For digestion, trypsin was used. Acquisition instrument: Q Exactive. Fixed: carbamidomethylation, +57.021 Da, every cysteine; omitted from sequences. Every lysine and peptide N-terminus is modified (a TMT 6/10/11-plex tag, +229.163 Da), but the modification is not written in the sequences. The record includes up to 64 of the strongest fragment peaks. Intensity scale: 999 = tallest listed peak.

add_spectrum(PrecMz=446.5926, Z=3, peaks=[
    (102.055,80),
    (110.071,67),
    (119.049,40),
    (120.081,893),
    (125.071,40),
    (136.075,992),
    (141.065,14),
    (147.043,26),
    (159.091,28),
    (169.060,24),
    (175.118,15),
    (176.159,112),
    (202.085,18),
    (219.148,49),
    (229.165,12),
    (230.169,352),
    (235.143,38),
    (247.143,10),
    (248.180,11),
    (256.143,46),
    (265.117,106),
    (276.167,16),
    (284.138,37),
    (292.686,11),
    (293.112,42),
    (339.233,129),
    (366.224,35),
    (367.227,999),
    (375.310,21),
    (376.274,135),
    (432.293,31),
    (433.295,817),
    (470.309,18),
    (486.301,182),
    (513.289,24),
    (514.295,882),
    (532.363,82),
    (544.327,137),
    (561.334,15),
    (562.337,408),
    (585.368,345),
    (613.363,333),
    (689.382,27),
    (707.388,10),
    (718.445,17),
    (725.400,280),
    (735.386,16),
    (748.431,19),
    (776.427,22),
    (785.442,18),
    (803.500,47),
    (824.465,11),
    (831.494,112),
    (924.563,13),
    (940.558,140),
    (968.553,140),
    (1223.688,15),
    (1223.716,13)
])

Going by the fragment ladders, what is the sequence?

Since the precursor at m/z 446.5926 has charge 3+, its neutral mass is 1336.756 Da.

Stepping through the y ions from the C-terminus, beginning from water plus a proton (19.018):
y1 376.274: +357.256 = K(+229.16)
y2 433.295: +57.021 = G
y3 562.337: +129.042 = E
y4 725.400: +163.063 = Y
y5 824.465: +99.065 = V
Mass difference, last y ion to MH+: 513.30 = a gap that fits F + H, after taking off the terminal +229.16 (order open)

b ladder, starting at 1.007 for a proton, read from the N-terminus:
b1 367.227: +366.220 = H with the terminal +229.16
b2 514.295: +147.068 = F
b3 613.363: +99.068 = V
b4 776.427: +163.064 = Y
Step from the last b ion to MH+ less water: 543.33 = a gap that fits K(+229.16) + W (order open)

The assignment is HFVYEGK, and calculation gives its mass as 1336.755 Da.

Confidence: 99%
Annotated peaks:
y1	376.274
y2	433.295
y3	562.337
y4	725.400
y5	824.465
b1	367.227
b2	514.295
b3	613.363
b4	776.427
y3-H2O	544.327
y4-H2O	707.388
a1	339.233
a2	486.301
a3	585.368
a4	748.431
internal FV-CO	219.148
internal FV	247.143
internal YE-CO	265.117
internal YE	293.112
Imm-E	102.055
Imm-H	110.071
Imm-F	120.081
Imm-Y	136.075
tag ion	230.169